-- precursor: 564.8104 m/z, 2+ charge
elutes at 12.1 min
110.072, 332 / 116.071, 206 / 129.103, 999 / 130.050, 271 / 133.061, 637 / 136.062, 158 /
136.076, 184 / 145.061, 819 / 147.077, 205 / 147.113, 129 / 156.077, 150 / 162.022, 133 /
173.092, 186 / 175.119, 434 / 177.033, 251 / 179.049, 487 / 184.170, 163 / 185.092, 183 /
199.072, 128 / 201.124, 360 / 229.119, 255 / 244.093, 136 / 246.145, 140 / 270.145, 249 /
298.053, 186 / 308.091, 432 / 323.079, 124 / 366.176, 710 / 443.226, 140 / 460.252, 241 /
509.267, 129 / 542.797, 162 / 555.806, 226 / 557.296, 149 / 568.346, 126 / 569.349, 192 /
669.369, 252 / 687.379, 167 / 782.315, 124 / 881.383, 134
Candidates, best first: {"[+42.0106]-AATRVQPSTR": "90%"}
PTMs: acetylation on the N-terminus | Chemical formula: C46H81N17O16 | Matched intensity: 15% | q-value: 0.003 | Residues whose order the peaks leave open: A1-A2, T3-R4, V5-Q6, P7-T9
Fragment ions: 175.119 y1, 185.092 b2, 443.226 y4-NH3, 460.252 y4, 555.806 parent-H2O++, 669.369 b6, 687.379 y6

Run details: The sample under study is from Mus musculus. Heat-stabilized tissue extracted with 0.5% acetic acid or 6 M urea, 10 kDa MWCO filtration, C8 StageTips, no reduction/alkylation; nano-LC C18 160 min gradient on Q Exactive/QE HF, top6 HCD DDA. The peptides went into the measurement without being digested by a protease. Fragmentation type: HCD.